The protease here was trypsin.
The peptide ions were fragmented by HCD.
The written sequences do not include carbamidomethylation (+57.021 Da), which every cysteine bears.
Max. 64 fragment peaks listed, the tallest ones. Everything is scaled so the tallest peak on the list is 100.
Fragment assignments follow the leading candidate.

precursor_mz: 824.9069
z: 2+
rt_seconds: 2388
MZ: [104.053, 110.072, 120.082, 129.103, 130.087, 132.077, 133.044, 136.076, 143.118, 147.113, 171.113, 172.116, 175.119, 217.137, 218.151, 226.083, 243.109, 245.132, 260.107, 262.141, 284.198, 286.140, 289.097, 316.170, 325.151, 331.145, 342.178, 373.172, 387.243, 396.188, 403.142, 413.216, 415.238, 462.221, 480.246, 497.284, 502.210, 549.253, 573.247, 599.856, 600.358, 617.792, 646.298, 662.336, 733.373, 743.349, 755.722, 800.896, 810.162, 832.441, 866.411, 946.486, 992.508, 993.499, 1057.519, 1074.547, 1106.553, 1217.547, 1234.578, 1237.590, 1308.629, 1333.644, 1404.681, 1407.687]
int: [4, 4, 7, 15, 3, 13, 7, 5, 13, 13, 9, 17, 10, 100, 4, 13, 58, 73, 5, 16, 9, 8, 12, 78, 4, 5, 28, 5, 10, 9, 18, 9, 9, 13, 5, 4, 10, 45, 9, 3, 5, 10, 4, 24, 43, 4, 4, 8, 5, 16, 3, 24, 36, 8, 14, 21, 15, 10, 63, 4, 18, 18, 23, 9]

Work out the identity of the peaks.
y1 +K = 147.113, y2 +D = 262.141, y4 +AE = 462.221, y5 +S = 549.253, y6 +L = 662.336, y7 +A = 733.373, y8 +V = 832.441, y9 +N = 946.486, y10 +Q = 1074.547, y11 +C = 1234.578, y11++ = 617.792, y12 +V = 1333.644, y13 +A = 1404.681, b2 +MI = 245.132, b3 +A = 316.170, b4 +V = 415.238, y1-H2O = 129.103, y1-NH3 = 130.087, y3-H2O = 373.172, y10-NH3 = 1057.519, y11-NH3 = 1217.547, a2 = 217.137, a4 = 387.243, int. AV-CO = 143.118, int. AV = 171.113, int. QN = 243.109, int. VC = 260.107, int. IAV = 284.198, int. CQ = 289.097, int. AVC = 331.145, int. QNV = 342.178, int. CQN = 403.142, int. QNVA = 413.216, int. VCQN = 502.210, immonium M = 104.053, immonium C(cam) = 133.044

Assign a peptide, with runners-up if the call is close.
MIAVCQNVALSAEDK [very strong]

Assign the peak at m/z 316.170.
m/z 316.170 is identified as b3, representing the first 3 residues (MIA), charge 1+.

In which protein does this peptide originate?
Large ribosomal subunit protein uL10m (MRPL10, Q7Z7H8, Homo sapiens), residues 95 to 109.